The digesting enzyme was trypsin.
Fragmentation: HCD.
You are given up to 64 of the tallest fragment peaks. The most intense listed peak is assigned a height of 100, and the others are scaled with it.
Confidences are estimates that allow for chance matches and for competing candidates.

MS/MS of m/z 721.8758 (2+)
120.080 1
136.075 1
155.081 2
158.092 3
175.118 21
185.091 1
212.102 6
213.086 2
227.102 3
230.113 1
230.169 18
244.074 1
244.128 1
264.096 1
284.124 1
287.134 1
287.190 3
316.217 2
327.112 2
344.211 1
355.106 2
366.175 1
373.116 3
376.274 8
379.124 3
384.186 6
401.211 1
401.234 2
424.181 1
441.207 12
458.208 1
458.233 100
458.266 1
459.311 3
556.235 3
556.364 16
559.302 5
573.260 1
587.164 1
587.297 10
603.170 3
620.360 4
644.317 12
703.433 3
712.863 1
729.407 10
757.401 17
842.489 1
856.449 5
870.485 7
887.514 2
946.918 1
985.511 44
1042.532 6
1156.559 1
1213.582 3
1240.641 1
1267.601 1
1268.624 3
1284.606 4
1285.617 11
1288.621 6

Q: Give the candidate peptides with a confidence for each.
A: (+229.16)-GGGGEGLLDGPER (confidence 0.99)

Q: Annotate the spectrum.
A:
175.118  y1
401.211  y3
458.233  y4
573.260  y5
856.449  y8
1156.559  y12
287.190  b1
344.211  b2
401.234  b3
587.297  b5
644.317  b6
757.401  b7
870.485  b8
985.511  b9
1042.532  b10
1268.624  b12
158.092  y1-17
287.134  y2-17
384.186  y3-17
441.207  y4-17
556.235  y5-17
316.217  a2
559.302  a5
729.407  a7
842.489  a8
712.863  p-18^2+
155.081  internal GP
227.102  internal PE
284.124  internal GPE
230.169  intact tag

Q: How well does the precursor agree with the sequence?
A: The computed m/z is 721.8755; the error is therefore +0.4 ppm.

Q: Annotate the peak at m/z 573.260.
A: m/z 573.260 is identified as y5, representing the last 5 residues (DGPER), charge 1+.